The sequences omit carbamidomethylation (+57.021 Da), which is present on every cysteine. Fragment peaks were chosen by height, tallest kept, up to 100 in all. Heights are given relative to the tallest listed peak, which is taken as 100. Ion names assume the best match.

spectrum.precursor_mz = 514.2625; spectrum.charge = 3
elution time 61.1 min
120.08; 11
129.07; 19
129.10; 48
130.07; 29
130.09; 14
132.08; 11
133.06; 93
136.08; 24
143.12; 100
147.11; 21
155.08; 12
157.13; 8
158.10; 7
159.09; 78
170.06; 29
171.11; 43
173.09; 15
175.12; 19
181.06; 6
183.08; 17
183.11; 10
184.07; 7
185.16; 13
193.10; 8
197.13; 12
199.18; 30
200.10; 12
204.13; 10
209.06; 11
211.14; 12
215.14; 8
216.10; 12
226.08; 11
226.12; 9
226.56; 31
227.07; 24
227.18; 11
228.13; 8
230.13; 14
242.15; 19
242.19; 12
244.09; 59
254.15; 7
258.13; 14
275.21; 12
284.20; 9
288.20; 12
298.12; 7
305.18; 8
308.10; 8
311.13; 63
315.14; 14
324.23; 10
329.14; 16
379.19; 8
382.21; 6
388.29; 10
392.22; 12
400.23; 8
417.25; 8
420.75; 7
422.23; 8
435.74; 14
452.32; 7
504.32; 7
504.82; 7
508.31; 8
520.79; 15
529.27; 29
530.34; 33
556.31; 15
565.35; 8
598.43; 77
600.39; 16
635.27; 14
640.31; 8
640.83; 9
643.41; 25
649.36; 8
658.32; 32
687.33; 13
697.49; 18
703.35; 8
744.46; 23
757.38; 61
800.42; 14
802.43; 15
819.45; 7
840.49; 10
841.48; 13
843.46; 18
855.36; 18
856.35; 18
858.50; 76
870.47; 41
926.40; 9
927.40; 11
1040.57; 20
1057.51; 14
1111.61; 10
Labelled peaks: 147.11 (y1 +K), 204.13 (y2 +G), 305.18 (y3 +T), 392.22 (y4 +S), 529.27 (y5 +H), 658.32 (y6 +E), 757.38 (y7 +V), 379.19 (y7 2+), 870.47 (y8 +I), 435.74 (y8 2+), 1040.57 (y10 +GL), 520.79 (y10 2+), 1111.61 (y11 +A), 556.31 (y11 2+), 649.36 (y12 2+ +W), 244.09 (b2 +DQ), 129.10 (y1-H2O), 130.09 (y1-NH3), 640.31 (y6-H2O), 640.83 (y12-NH3 2+), 226.08 (b2-H2O), 227.07 (b2-NH3), 216.10 (a2), 242.15 (AGL internal), 284.20 (GLI internal), 315.14 (WAG internal), 159.09 (immonium W)
Match: DQWAGLIVEHSTGK
Estimated confidence: near certain, 99%
Mods: none
Chemical formula: C68H105N19O22
Precursor mass error: -1.6 ppm
Bonds covered: 11 of 13
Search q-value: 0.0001
Protein: Membrane carboxypeptidase (Penicillin-binding protein) (Ferpe_1140, H9UCJ8)
Protein positions: 297-310
Precursor neutral mass: 1539.766 Da
Order not shown by the fragments: D1-Q2, G5-L6
Likely also present: AVNTLLEIR/2 at m/z 514.81, with 171.11 (b2), 175.12 (y1), 288.20 (y2), 417.25 (y3), 643.41 (y5), 744.46 (y6), 858.50 (y7)

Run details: The sample comes from Fervidobacterium pennivorans DSM 9078. Conditions of this sample: strain: DSM 9078; genome: CP003260. Proteins were cut into peptides with trypsin. Note that the instrument was Orbitrap Exploris 480.